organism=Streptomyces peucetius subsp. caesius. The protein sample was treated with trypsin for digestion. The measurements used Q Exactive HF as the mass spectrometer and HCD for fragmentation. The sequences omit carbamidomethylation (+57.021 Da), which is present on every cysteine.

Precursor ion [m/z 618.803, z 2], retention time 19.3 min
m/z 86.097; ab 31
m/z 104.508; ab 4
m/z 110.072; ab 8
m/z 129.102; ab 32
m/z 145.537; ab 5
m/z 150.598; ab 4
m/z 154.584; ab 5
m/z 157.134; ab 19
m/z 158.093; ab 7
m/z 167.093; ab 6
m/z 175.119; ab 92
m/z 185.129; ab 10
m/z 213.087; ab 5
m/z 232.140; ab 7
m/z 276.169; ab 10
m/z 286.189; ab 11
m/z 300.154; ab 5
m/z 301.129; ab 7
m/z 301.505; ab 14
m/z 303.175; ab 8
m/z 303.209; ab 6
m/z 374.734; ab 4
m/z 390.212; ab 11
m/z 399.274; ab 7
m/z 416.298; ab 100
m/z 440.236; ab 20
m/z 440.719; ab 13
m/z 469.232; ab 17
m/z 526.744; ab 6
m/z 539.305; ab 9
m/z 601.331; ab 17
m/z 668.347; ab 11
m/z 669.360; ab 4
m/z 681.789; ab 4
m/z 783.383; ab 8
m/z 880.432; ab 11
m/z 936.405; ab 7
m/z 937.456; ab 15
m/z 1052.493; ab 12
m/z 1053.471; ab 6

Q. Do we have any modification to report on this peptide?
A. No modifications to list.

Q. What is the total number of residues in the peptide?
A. 11 amino acid residues.

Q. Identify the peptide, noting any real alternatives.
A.
* LADGPDEVHQR	0.99

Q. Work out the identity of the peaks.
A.
- L/I immonium, 86.097
- H immonium, 110.072
- a2, 157.134
- y1-NH3, 158.093
- y1, 175.119
- b2, 185.129
- PD internal, 213.087
- b3, 300.154
- y2, 303.175
- y3, 440.236
- y7++, 440.719
- y8++, 469.232
- y9++, 526.744
- y4, 539.305
- y5, 668.347
- y6, 783.383
- y7, 880.432
- y8, 937.456
- y9, 1052.493

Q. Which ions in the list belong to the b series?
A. b2 and b3.

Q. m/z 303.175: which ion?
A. The peak at m/z 303.175 is assigned to y2, which represents the last 2 residues (QR), charge 1+.

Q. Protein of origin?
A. Acyl-CoA dehydrogenase family protein (OGH68_07165, A0ABY6I697), residues 383 to 393.